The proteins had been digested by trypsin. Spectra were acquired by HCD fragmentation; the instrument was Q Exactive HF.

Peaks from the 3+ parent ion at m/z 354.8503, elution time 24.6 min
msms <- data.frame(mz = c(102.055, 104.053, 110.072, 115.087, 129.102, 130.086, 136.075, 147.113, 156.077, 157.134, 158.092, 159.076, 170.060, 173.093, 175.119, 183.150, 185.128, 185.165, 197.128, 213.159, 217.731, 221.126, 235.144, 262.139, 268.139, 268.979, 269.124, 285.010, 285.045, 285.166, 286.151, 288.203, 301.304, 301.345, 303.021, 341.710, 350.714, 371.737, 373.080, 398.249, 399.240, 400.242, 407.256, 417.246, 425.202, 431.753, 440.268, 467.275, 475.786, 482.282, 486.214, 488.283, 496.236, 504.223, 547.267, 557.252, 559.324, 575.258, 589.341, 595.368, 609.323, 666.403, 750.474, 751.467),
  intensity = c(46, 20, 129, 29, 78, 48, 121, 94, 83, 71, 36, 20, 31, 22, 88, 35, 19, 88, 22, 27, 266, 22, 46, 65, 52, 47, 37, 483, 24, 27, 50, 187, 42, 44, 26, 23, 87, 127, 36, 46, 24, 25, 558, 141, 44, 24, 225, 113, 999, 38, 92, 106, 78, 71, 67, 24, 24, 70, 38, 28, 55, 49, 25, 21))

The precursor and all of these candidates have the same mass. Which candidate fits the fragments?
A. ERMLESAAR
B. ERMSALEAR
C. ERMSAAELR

Candidate C. The b and y ion matches total 2 for A, 6 for B and 8 for C.

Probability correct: 0.99
Identified fragments: a1 102.055, Imm-M 104.053, y1-NH3 158.092, y1 175.119, b2-H2O 268.139, b2-NH3 269.124, b2 286.151, y2 288.203, y3-H2O 399.240, y3 417.246, b4-H2O 486.214, y4 488.283, b4 504.223, a5 547.267, b5-H2O 557.252, y5 559.324, b5 575.258